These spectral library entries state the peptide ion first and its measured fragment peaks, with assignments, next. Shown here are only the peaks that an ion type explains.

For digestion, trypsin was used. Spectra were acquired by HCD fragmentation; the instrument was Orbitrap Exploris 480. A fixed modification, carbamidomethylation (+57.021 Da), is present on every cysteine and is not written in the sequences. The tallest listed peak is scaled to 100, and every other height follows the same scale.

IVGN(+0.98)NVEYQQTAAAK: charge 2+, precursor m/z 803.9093
129.102 9 y1-H2O+
130.086 5 y1-NH3+
147.113 14 y1+
185.165 100 a2+
186.124 4 NV-CO internal
213.160 45 b2+
214.119 3 NV internal
218.150 14 y2+
270.181 7 b3+
272.124 4 VGN(+0.98) internal
287.099 11 GN(+0.98)N internal
289.187 15 y3+
358.172 10 QQT internal
360.224 12 y4+
385.210 8 b4+
386.165 16 VGN(+0.98)N internal
461.272 14 y5+
482.225 15 b5-NH3+
499.255 8 b5+
570.328 4 a6+
571.324 3 y6-H2O+
572.307 4 y6-NH3+
581.293 6 b6-NH3+
589.331 15 y6+
598.325 8 b6+
689.323 3 y13-NH3++
700.366 7 y7-NH3+
710.337 3 b7-NH3+
717.390 23 y7+
727.369 4 b7+
747.365 7 y14++
794.909 4 p-H2O++
795.397 8 p-NH3++
795.896 9 p-NH3++ isotope
880.452 50 y8+
991.483 8 y9-H2O+
992.479 8 y9-H2O+ isotope
1009.494 90 y9+
1108.563 20 y10+
1222.606 16 y11+
1337.635 8 y12+
1377.630 7 y13-NH3+
1394.658 69 y13+
1493.725 4 y14+
Est. probability: 0.99